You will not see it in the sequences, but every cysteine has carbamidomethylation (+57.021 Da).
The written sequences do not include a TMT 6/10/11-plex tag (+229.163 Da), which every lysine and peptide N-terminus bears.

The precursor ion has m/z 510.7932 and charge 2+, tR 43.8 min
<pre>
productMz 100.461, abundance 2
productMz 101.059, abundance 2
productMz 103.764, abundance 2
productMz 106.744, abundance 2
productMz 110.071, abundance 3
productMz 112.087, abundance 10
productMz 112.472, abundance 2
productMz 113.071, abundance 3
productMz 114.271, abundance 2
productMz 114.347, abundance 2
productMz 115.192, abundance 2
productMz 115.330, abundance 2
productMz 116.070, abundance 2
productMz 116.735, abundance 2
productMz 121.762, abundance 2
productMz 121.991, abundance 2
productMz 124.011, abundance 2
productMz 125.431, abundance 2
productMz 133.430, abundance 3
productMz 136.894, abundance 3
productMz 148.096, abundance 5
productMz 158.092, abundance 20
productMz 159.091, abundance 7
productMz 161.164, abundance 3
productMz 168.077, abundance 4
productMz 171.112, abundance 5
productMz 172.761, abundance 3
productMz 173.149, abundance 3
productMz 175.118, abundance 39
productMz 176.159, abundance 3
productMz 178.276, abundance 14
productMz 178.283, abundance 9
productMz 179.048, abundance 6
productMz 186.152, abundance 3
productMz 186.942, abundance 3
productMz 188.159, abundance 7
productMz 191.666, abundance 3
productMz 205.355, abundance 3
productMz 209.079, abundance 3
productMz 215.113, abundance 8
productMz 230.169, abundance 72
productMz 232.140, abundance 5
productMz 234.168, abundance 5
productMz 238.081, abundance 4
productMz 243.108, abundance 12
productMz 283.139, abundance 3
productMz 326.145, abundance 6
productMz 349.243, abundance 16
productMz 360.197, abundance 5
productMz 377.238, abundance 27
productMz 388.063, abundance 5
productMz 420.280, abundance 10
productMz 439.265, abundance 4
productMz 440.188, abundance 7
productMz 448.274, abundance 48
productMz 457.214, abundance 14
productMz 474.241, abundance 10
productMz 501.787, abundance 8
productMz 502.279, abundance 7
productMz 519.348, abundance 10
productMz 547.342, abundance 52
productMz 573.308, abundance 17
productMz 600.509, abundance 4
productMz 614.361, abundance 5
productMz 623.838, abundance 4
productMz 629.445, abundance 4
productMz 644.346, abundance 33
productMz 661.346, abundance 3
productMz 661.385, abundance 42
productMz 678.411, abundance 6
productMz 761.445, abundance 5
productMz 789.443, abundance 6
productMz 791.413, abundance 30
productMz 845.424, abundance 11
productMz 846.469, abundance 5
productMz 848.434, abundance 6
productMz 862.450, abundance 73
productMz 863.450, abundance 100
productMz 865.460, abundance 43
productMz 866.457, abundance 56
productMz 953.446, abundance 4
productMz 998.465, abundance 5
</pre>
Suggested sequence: FAVNQGR, 0.99
Formula: C42[13C]4H74N13[15N]O12
Calculated monoisotopic mass: 1019.5715 Da
Share of listed intensity explained: 47%
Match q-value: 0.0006
Fragment assignments: 175.12 is y1; 232.14 is y2; 360.20 is y3; 474.24 is y4; 573.31 is y5; 644.35 is y6; 377.24 is b1; 448.27 is b2; 547.34 is b3; 661.39 is b4; 789.44 is b5; 846.47 is b6; 158.09 is y1-NH3; 215.11 is y2-NH3; 457.21 is y4-NH3; 349.24 is a1; 420.28 is a2; 519.35 is a3; 761.45 is a5; 501.79 is precursor-H2O^2+; 502.28 is precursor-NH3^2+; 112.09 is immonium R-NH3; 230.17 is cleaved tag

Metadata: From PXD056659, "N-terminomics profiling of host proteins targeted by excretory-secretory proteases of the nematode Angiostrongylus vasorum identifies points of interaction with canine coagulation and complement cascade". The study covers Canis lupus familiaris and Angiostrongylus vasorum. Sample details: material: serum; health: healthy; tmt channels: Angiostrongylus vasorum ESP-treated and PBS control, 5 dogs each; extract: post-polymer N-terminal peptides (TAILS). Protein cleavage by trypsin. Acquired on Orbitrap Fusion Lumos with HCD.